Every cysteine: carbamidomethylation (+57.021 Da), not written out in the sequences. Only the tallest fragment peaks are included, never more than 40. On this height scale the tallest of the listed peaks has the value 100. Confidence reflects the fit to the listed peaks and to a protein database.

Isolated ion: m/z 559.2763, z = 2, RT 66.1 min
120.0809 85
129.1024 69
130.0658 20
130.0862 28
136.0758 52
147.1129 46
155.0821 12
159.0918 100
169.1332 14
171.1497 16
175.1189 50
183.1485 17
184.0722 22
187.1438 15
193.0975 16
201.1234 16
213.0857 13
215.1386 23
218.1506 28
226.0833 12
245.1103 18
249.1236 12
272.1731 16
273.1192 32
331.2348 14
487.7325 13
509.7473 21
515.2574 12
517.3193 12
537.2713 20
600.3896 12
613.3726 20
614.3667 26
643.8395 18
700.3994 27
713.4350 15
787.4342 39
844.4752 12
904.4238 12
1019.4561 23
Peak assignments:
- y1, 147.1129
- y2, 218.1506
- y3, 331.2348
- y4, 517.3193
- y1-H2O, 129.1024
- y1-NH3, 130.0862
- y2-NH3, 201.1234
- b2-H2O, 226.0833
- immonium W, 159.0918
Sequence: ENNGWWLAK (99%)
Modified residues: none
Molecular formula: C52H72N14O14
Calculated mass: 1116.5352 Da
Mass error: +2.5 ppm
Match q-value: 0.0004

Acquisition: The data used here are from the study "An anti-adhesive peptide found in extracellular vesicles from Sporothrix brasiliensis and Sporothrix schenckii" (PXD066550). The sample was obtained from Sporothrix sp. The proteins were cleaved with trypsin. Data were collected with HCD fragmentation on Orbitrap Exploris 480.